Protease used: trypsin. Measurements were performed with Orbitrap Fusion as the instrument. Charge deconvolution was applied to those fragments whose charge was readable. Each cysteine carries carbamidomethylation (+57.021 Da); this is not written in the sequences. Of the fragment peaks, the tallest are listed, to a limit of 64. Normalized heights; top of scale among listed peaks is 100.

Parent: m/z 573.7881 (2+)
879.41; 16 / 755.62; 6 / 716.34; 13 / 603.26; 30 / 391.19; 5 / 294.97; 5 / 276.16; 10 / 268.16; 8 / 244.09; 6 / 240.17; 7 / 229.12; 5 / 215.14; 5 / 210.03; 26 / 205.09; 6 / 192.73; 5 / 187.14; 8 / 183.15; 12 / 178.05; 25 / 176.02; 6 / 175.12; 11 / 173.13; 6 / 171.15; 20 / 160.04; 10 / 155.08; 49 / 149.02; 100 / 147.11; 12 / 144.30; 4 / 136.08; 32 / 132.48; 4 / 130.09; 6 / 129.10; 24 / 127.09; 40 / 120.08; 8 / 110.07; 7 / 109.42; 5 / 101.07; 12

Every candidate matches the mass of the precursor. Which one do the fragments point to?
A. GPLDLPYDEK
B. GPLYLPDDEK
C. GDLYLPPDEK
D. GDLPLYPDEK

Best fit: B
Matches among the b and y ions: 6 for A, 8 for B, 3 for C and 3 for D.

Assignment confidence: 0.99
Fragment annotation: 127.09 a2+, 129.10 y1-H2O+, 130.09 y1-NH3+, 136.08 immonium Y, 147.11 y1+, 155.08 b2+, 240.17 a3+, 268.16 b3+, 276.16 y2+, 391.19 y3+, 603.26 y5+, 716.34 y6+, 879.41 y7+